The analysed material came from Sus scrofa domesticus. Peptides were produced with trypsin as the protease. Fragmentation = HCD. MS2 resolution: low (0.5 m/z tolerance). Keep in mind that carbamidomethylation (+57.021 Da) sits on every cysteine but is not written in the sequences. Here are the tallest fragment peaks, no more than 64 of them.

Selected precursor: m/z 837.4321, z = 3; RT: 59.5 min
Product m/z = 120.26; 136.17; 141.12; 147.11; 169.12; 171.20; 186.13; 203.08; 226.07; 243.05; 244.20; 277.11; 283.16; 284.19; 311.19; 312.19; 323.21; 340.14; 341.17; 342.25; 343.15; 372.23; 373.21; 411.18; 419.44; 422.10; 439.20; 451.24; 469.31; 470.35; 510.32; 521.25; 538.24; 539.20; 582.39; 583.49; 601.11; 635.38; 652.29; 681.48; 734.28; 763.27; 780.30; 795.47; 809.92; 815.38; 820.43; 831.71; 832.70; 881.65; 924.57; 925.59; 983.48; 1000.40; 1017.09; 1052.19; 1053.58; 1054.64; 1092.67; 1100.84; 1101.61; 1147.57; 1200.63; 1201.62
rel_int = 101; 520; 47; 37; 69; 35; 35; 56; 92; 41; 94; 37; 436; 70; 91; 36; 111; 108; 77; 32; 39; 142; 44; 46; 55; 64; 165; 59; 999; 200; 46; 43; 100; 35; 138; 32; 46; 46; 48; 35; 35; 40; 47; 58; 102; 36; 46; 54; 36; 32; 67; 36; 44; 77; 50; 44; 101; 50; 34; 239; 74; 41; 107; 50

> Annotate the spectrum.
147.11 [y1], 372.23 [y3], 469.31 [y4], 582.39 [y5], 681.48 [y6], 795.47 [y7], 924.57 [y8], 1053.58 [y9], 1200.63 [y10], 881.65 [y15++], 1052.19 [y19++], 1100.84 [y20++], 311.19 [b2], 1147.57 [b11], 283.16 [a2], 820.43 [a8], 120.26 [F immonium], 136.17 [Y immonium], 373.21 [y3 M+1], 470.35 [y4 M+1], 583.49 [y5 M+1], 925.59 [y8 M+1], 1054.64 [y9 M+1], 1201.62 [y10 M+1]

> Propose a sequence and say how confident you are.
* YFPAGNVVNQGYFEENVLPPKK (prob. 98%)